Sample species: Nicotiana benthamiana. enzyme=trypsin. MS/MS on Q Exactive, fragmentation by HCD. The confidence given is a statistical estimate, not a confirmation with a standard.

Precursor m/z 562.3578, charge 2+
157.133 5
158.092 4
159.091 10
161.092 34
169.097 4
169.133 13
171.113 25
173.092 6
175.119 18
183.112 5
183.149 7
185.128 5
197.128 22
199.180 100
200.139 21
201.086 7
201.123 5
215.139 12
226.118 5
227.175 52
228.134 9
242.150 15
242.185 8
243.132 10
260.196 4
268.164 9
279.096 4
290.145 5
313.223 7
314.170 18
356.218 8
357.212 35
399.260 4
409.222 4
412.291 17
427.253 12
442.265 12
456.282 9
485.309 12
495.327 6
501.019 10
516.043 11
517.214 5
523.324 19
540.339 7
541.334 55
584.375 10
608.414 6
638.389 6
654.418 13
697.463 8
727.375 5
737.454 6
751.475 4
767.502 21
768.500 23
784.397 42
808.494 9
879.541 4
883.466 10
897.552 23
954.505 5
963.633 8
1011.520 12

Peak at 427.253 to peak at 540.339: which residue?
A difference of 113.086 is observed; it matches leucine or isoleucine (L/I), residue mass 113.084.

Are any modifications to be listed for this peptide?
None.

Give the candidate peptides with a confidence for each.
ILEALKVPVAA (prob. 99%)

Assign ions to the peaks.
ion	m/z
internal AL-CO	157.133
y2	161.092
internal VP-CO	169.133
internal VA	171.113
internal EA-CO	173.092
internal AL	185.128
internal VP	197.128
a2	199.180
internal EA	201.086
internal LE-CO	215.139
b2	227.175
y3-H2O	242.150
internal LK	242.185
internal LE	243.132
internal PVA	268.164
internal ALK	313.223
internal LEA	314.170
b3	356.218
y4	357.212
a4	399.260
internal ALKV	412.291
b4	427.253
internal EALK	442.265
y5	456.282
b5	540.339
y6	584.375
y7	697.463
y8-NH3	751.475
b7	767.502
y8	768.500
y9-H2O	879.541
y9	897.552
b9	963.633